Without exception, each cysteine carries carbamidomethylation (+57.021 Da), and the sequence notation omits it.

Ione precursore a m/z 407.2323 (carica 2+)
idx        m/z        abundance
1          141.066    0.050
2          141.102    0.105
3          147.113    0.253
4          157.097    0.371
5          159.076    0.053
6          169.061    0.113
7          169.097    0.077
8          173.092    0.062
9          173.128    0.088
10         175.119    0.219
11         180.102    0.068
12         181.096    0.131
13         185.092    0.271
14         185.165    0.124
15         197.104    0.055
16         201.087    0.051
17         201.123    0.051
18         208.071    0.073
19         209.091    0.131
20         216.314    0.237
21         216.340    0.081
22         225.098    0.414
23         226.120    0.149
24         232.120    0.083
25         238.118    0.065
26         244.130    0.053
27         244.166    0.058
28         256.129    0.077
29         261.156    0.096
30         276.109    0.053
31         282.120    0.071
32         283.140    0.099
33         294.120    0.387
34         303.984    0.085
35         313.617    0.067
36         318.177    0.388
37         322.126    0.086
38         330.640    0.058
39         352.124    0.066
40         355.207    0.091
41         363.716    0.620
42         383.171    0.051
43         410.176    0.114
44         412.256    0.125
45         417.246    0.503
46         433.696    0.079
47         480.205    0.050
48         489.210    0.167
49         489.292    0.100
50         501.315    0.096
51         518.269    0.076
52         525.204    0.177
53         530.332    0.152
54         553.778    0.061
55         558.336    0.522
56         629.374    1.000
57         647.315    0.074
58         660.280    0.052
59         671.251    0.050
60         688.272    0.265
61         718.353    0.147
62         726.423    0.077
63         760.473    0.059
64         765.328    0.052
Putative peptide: SPAGNIVR
Confidence in the match: 0.99
Formula: C34H60N12O11; Precursor mass error: -0.5 ppm; Explained intensity: 36%; Backbone bonds with an ion: 5 of 7; Measured neutral mass: 812.450 Da
Assigned peaks: 157.10 -> a2 | 175.12 -> y1 | 185.09 -> b2 | 226.12 -> internal PAG | 238.12 -> b3-H2O | 256.13 -> b3 | 355.21 -> y7-NH3++ | 363.72 -> y7++ | 501.32 -> y4 | 558.34 -> y5 | 629.37 -> y6 | 726.42 -> y7
Likely interfering peptide: SHGQDYLVGNK, charge 3, m/z 406.53; its peaks: 147.11 -> y1 | 225.10 -> b2 | 261.16 -> y2 | 282.12 -> b3 | 318.18 -> y3 | 410.18 -> b4 | 417.25 -> y4 | 525.20 -> b5 | 530.33 -> y5 | 688.27 -> b6

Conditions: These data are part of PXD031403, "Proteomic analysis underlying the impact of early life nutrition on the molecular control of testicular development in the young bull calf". Biological source: Bos taurus. Recorded for this sample: material: testes parenchyma. The peptides come from proteins digested with trypsin. Acquired on Q Exactive with HCD.